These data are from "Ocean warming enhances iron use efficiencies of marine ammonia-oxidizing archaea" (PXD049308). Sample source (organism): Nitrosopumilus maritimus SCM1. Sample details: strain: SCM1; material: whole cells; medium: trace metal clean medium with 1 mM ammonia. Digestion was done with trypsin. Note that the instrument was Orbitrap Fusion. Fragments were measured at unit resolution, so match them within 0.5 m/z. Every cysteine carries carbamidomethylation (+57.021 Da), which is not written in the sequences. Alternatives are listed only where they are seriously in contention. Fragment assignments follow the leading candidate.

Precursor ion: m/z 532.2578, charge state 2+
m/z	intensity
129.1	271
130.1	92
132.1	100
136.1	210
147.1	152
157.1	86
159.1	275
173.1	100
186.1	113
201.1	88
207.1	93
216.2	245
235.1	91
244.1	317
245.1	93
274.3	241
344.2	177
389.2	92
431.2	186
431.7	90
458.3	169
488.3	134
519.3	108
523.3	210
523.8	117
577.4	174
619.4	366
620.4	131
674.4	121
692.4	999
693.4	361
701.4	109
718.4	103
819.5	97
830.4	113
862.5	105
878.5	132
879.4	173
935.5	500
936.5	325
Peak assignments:
147.1,y1 +K
577.4,y5
692.4,y6 +D
878.5,y7 +W
935.5,y8 +G
129.1,b2 +GA
186.1,b3 +G
458.3,y4-H2O
674.4,y6-H2O
344.2,a4
523.3,precursor-H2O^2+
159.1,imm W
693.4,y6 isotope
936.5,y8 isotope
Interpretation: GAGWDTDTIK (0.99)
Theoretical neutral mass: 1062.4982 Da
Intensity explained: 52%
Cleavages seen: 5 of 9
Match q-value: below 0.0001
Taxon: Nitrosopumilus maritimus
Neutral mass: 1062.501 Da